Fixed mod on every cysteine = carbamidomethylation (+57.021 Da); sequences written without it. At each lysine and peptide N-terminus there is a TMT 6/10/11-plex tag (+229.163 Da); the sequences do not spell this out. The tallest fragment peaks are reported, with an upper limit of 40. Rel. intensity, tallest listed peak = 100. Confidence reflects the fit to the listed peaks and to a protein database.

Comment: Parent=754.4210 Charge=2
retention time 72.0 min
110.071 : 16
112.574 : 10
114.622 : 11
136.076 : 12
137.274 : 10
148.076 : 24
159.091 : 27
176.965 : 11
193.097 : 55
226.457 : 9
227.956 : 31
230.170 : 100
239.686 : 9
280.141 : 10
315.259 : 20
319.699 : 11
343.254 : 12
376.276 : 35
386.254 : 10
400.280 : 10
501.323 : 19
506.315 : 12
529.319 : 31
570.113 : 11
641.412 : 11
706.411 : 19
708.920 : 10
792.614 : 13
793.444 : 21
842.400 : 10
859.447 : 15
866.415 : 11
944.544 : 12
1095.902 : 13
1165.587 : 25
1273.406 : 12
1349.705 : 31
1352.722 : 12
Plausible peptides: {"LGEWSGLCK": "very strong, 99%"}
Mods: only the fixed ones
Mass error: +0.3 ppm
Intensity explained: 47%
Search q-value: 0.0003
From protein: Small ribosomal subunit protein eS12 (RpS12, P80455)
Position in protein: 92-100
Order not shown by the fragments: L7-C8
Annotated peaks:
immonium W	159.091
tag ion	230.170
a1	315.259
b1	343.254
y1	376.276
b2	400.280
a3	501.323
b3	529.319
y4	706.411
y5	793.444
b6	859.447
y8	1165.587

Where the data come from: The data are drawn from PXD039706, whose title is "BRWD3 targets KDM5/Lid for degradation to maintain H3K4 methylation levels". Source organism: Drosophila melanogaster. The sample: material: embryos; time: 18-24 h after egg laying; extract: anti-HA immunoprecipitation; mixed conditions: BRWD3-HA IP and Oregon-R control IP, 3 replicates each. The digest was prepared with trypsin. Note that the data were acquired on Orbitrap Fusion with HCD fragmentation.